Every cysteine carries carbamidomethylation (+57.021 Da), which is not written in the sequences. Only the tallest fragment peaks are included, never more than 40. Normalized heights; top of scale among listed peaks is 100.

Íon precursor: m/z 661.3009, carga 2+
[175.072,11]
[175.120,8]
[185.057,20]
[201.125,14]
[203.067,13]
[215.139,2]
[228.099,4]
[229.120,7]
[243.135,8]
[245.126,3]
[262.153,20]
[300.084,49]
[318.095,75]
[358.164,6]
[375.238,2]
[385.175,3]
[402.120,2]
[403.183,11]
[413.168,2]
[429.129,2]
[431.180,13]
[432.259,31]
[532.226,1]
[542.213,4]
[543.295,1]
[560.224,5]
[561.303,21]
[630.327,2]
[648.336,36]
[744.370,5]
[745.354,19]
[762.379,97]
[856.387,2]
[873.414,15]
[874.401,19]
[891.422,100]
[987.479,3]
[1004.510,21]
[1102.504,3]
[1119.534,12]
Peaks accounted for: y1 175.120, y2 262.153, y3 375.238, y4 432.259, y5 561.303, y6 648.336, y7 762.379, y8 891.422, y9 1004.510, y10 1119.534, b2 203.067, b3 318.095, b4 431.180, b5 560.224, y2-NH3 245.126, y5-H2O 543.295, y6-H2O 630.327, y7-H2O 744.370, y7-NH3 745.354, y8-H2O 873.414, y8-NH3 874.401, y9-NH3 987.479, y10-NH3 1102.504, b2-H2O 185.057, b3-H2O 300.084, b4-H2O 413.168, b5-H2O 542.213, a2 175.072, a4 403.183, a5 532.226, int. LS 201.125, int. LE-CO 215.139, int. DL 229.120, int. LE 243.135, int. DLE 358.164
Possible peptides: {"DSDLENSEGLSR": 0.99}
PTMs: none | Formula: C51H84N16O25 | Monoisotopic mass: 1320.5794 Da | Protein's organism: Homo sapiens | Order not fixed by the main ion series: D1-S2

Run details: The sample material stems from Homo sapiens. Enzymatic digestion was performed using trypsin. The method of fragmentation was HCD.